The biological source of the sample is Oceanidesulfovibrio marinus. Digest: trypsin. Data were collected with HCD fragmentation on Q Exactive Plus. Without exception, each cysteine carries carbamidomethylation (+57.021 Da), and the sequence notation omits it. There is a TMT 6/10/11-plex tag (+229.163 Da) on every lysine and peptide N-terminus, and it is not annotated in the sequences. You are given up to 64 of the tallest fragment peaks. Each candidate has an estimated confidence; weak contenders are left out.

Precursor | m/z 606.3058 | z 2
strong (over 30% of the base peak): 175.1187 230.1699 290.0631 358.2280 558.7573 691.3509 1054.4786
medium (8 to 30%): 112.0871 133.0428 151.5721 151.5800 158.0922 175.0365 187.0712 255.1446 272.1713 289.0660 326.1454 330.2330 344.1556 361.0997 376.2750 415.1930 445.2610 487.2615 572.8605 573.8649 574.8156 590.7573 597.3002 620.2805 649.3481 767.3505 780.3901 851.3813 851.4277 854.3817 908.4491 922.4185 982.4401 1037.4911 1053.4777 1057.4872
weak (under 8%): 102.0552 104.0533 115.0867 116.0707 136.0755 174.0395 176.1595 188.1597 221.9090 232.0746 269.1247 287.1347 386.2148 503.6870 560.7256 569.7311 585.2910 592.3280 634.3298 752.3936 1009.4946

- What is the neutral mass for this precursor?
  The expression (m/z − 1.00728) × 2 evaluates to 1210.597 Da.

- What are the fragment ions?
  [(175.12, "y1 +R"), (620.28, "y6"), (767.35, "y7 +F"), (854.38, "y8 +S"), (358.23, "b1 +Q"), (445.26, "b2 +S"), (592.33, "b3 +F"), (649.35, "b4 +G"), (780.39, "b5 +M"), (851.43, "b6 +A"), (908.45, "b7 +G"), (1037.49, "b8 +E"), (158.09, "y1-NH3"), (287.13, "y2-NH3"), (344.16, "y3-NH3"), (415.19, "y4-NH3"), (330.23, "a1"), (752.39, "a5"), (1009.49, "a8"), (597.30, "prec-H2O^2"), (102.06, "imm. E"), (104.05, "imm. M"), (112.09, "imm. R-NH3"), (230.17, "intact tag")]

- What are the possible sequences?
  {"QSFGMAGER": "confident, 99%"}

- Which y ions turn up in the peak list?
  y1, y6, y7 and y8.

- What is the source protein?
  Phosphoribosylamine--glycine ligase (purD, A0ABX6NHR4), residues 173 to 181.